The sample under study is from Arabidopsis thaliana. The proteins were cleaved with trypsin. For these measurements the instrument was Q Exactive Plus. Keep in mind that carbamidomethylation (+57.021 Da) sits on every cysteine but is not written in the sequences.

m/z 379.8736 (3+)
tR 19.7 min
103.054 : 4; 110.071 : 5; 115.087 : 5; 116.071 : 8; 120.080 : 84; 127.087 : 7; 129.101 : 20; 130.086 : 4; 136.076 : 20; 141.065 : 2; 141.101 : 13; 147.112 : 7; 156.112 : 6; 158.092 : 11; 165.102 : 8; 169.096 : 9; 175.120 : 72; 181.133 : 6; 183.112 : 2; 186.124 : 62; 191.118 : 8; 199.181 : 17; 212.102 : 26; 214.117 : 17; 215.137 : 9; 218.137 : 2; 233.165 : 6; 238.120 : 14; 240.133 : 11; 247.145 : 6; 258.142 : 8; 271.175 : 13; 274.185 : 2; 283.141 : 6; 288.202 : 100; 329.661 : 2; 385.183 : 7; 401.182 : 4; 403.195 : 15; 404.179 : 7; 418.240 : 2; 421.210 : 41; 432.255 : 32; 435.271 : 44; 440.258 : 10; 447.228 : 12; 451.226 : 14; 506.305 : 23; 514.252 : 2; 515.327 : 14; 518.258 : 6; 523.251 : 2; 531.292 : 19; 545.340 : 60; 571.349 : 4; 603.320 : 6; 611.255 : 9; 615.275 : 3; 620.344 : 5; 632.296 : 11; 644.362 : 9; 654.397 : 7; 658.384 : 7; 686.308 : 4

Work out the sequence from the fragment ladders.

The precursor has m/z 379.8736 and charge 3+, which gives a neutral mass of 1136.599 Da.

Series: y; read from: C-terminus; start: water plus a proton (19.018):
y1 175.120: +156.102 = R
y2 288.202: +113.082 = L/I
y3 435.271: +147.069 = F
y4 506.305: +71.034 = A
y5 620.344: +114.039 = N
Whole peptide (MH+) minus the last y ion: 517.26 = residues not identified by this step

Beginning at a proton (1.007), read the b ions from the N-terminus:
b2 258.142: +257.135 = maybe A + W, or E + K, or R + T; order not shown
b3 421.210: +163.068 = Y
b4 518.258: +97.048 = P
b5 632.296: +114.038 = N

Partial sequence: <257.135>YPNAFLR. L stands for leucine or isoleucine, which have the same mass.

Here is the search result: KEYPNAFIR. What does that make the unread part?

Gap 257.135 -> KE (257.138)
Its calculated mass is 1136.598 Da, and the precursor gives 1136.599.

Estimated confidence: 99%
Fragment matches: 175.120 y1; 288.202 y2; 435.271 y3; 218.137 y3^2+; 506.305 y4; 620.344 y5; 258.142 b2; 421.210 b3; 518.258 b4; 632.296 b5; 158.092 y1-NH3; 271.175 y2-NH3; 418.240 y3-NH3; 603.320 y5-NH3; 240.133 b2-H2O; 403.195 b3-H2O; 404.179 b3-NH3; 615.275 b5-NH3; 686.308 b6-NH3; 212.102 int(PN); 120.080 imm. F; 136.076 imm. Y